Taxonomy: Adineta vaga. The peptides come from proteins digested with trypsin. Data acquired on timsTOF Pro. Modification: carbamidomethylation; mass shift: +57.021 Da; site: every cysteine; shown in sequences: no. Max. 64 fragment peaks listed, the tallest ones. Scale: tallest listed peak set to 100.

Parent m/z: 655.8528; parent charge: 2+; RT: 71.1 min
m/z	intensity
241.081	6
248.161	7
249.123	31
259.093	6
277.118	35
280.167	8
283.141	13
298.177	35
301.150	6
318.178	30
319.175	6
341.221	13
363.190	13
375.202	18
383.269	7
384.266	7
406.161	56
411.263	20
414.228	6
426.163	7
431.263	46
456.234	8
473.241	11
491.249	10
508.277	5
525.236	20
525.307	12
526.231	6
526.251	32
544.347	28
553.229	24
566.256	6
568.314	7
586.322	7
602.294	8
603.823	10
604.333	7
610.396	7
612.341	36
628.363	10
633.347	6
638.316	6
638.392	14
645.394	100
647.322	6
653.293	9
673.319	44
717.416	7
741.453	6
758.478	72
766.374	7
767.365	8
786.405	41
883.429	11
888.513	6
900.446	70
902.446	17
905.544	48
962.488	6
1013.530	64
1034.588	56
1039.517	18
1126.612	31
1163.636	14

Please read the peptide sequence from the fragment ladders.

Precursor m/z 655.8528, charge 2+, neutral mass 1309.691 Da.

y ladder (C-terminus first), start = water + proton (19.018):
y2 248.161: +229.143 = a gap that could be K + T
y3 363.190: +115.029 = D
y4 526.251: +163.061 = Y
y5 673.319: +147.068 = F
y6 786.405: +113.086 = L/I
y7 900.446: +114.041 = N
y8 1013.530: +113.084 = L/I
y9 1126.612: +113.082 = L/I
Last y ion to whole peptide (MH+): 184.09 = a gap that could be P + S

Starting from a proton (1.007), the b series reads from the N-terminus:
b ion 298.177: +297.170 = a gap (residues unknown)
b ion 411.263: +113.086 = L/I
b ion 525.307: +114.044 = N
b ion 638.392: +113.085 = L/I

Partial sequence: [184.09 Da]LLNLFYD[229.143 Da]. Read L as L or I.

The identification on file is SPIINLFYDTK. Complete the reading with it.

Gap 184.09 -> SP (184.085)
Gap 229.143 -> TK (229.143)
Peptide mass: 1309.692 Da (calculated).

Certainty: 0.99
What each peak is: y2 at 248.161 | b3-H2O at 280.167 | b3 at 298.177 | IIN internal at 341.221 | y3 at 363.190 | NLF internal at 375.202 | a4 at 383.269 | b4 at 411.263 | b5-NH3 at 508.277 | b5 at 525.307 | y4 at 526.251 | y10-NH3++ at 603.823 | a6 at 610.396 | y10++ at 612.341 | b6 at 638.392 | y5 at 673.319 | y6 at 786.405 | y7-NH3 at 883.429 | y7 at 900.446 | y8 at 1013.530 | y9 at 1126.612